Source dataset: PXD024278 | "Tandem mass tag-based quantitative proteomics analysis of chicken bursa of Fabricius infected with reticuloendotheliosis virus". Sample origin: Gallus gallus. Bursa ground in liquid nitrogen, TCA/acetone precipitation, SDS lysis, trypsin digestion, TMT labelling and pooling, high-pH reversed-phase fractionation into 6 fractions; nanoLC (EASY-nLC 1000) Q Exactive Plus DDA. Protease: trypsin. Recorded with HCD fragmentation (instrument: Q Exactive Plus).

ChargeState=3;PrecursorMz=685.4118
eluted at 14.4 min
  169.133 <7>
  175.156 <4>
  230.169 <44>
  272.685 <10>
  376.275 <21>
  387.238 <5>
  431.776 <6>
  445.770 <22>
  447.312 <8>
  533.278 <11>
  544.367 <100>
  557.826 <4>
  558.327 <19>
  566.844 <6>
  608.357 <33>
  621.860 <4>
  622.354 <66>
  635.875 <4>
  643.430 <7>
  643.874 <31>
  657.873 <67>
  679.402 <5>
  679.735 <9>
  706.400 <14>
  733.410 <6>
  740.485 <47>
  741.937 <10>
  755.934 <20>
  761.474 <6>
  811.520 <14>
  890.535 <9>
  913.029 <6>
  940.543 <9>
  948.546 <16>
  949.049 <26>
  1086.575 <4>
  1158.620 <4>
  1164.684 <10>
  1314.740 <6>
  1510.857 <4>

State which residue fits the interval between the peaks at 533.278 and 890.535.
Peak-to-peak difference 357.257; matches lysine (K) with a TMT 6/10/11-plex tag, residue mass 357.258.

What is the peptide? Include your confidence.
{"[TMT6plex]-SSEK[TMT6plex]PQQAPVPAK[TMT6plex]": "99%"}

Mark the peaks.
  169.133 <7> ?
  175.156 <4> ?
  230.169 <44> tag ion
  272.685 <10> y3++
  376.275 <21> y1
  387.238 <5> ?
  431.776 <6> ?
  445.770 <22> b4++
  447.312 <8> y2
  533.278 <11> b3
  544.367 <100> y3
  557.826 <4> ?
  558.327 <19> b6++
  566.844 <6> ?
  608.357 <33> ?
  621.860 <4> ?
  622.354 <66> b7++
  635.875 <4> ?
  643.430 <7> y4
  643.874 <31> ?
  657.873 <67> b8++
  679.402 <5> precursor-H2O+++
  679.735 <9> precursor-NH3+++
  706.400 <14> b9++
  733.410 <6> ?
  740.485 <47> y5
  741.937 <10> ?
  755.934 <20> b10++
  761.474 <6> y10++
  811.520 <14> y6
  890.535 <9> b4
  913.029 <6> ?
  940.543 <9> ?
  948.546 <16> ?
  949.049 <26> ?
  1086.575 <4> ?
  1158.620 <4> ?
  1164.684 <10> y9
  1314.740 <6> b8
  1510.857 <4> b10

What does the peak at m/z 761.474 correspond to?
Peak at m/z 761.474, assigned y10++: the last 10 residues (KPQQAPVPAK), charge 2+.

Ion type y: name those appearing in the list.
y1, y2, y3, y4, y5, y6, y9 and y10.

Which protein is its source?
non-specific serine/threonine protein kinase (AURKB, A0A8V0YCY4), residues 102 to 114.